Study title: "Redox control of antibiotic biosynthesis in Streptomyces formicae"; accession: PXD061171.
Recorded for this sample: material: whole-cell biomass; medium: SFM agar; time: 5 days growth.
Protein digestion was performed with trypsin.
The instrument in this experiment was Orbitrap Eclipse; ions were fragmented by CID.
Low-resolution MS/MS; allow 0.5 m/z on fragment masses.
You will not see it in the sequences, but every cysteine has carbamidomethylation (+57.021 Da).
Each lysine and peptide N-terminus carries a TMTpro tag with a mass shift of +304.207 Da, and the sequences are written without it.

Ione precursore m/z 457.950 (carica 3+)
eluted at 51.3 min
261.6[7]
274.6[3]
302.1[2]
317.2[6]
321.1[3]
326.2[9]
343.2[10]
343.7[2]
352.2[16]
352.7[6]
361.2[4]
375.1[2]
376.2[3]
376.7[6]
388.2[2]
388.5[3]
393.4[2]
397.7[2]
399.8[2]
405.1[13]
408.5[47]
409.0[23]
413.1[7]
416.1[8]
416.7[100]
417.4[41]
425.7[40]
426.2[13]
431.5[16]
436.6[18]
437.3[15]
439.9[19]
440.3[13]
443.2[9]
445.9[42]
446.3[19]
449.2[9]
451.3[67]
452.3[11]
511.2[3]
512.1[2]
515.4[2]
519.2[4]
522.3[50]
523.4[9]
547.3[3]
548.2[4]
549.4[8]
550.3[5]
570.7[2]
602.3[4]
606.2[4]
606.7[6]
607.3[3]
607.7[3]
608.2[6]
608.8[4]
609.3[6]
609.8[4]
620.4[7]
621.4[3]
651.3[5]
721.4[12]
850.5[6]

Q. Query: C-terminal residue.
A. K (lysine).

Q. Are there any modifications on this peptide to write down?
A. Negative.

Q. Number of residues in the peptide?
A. 7 residues long.

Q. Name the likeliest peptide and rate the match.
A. ITTTEAK, 0.99

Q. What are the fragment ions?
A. 416.7 (b5-H2O++), 451.3 (y1), 522.3 (y2), 425.7 (b5++), 352.2 (b4-H2O++), 721.4 (b4), 452.3 (y1 isotope), 523.4 (y2 isotope), 326.2 (y3++), 620.4 (b3), 850.5 (b5), 376.7 (y4++), 651.3 (y3), 602.3 (b3-H2O), 519.2 (b2), 621.4 (b3 isotope)

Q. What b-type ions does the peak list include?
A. b2, b3, b4 and b5.